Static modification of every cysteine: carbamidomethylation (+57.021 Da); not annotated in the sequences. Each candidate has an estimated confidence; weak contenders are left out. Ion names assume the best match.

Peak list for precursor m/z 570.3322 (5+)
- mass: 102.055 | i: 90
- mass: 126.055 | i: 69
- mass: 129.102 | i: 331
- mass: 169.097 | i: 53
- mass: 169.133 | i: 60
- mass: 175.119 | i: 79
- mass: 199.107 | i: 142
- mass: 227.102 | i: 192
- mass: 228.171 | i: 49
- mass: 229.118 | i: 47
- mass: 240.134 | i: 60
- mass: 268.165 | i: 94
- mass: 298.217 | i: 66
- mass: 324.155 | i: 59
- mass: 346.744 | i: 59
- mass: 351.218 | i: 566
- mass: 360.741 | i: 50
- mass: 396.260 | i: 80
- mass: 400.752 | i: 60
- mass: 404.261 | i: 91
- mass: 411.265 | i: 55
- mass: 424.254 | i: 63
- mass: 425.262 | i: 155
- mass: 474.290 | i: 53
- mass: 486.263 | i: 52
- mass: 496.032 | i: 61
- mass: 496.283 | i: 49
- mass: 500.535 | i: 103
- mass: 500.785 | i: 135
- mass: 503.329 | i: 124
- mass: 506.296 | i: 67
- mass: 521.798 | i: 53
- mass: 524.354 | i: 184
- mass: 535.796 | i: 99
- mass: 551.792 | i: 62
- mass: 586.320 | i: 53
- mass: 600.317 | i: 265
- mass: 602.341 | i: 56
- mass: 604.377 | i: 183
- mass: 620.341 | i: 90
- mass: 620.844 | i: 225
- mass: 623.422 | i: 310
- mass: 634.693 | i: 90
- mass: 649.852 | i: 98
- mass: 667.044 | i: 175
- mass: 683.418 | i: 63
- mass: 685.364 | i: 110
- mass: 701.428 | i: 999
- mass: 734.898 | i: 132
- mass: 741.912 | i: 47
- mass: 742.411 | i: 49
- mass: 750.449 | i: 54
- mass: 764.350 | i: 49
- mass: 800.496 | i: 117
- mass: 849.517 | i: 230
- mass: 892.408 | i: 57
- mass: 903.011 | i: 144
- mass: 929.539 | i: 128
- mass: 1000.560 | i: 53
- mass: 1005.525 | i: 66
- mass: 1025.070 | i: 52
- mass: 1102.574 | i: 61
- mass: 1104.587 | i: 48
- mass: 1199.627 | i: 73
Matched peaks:
ion	m/z
y1 +R	175.119
y3 +TK	404.261
y4 +V	503.329
y5 +T	604.377
y6 +P	701.428
y6++	351.218
y7 +V	800.496
y7++	400.752
y8 +E	929.539
y13++	741.912
y16++ +PPK	903.011
y16+++	602.341
y17+++ +P	634.693
y18+++ +P	667.044
y20+++ +PE	742.411
b2 +VK	228.171
b5 +KPA	524.354
b6 +V	623.422
b7++ +P	360.741
b8 +E	849.517
b8++	425.262
b13++	683.418
y9-NH3++	506.296
y20-NH3++	1104.587
internal PA	169.097
internal PT	199.107
internal PE	227.102
internal VE	229.118
internal PAV	268.165
internal PEP	324.155
internal KPAV	396.260
immonium E	102.055
Best hit: VKKPAVPEPPPPKPVEEVEVPTVTKR (firm)
Elemental formula: C131H219N33O37
Precursor error: -0.8 ppm
Intensity explained: 63%
Backbone bonds with an ion: 15 of 25
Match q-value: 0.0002
From protein: Titin (TTN, Q8WZ42)
Measured neutral mass: 2846.625 Da

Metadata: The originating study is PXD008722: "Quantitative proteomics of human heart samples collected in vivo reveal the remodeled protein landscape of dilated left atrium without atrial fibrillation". Sample from Homo sapiens. Experimental condition: material: right atrium biopsy; clinical group: mitral valve regurgitation; fraction: 1. The protein sample was treated with trypsin for digestion. Spectra from Q Exactive, fragmentation method HCD.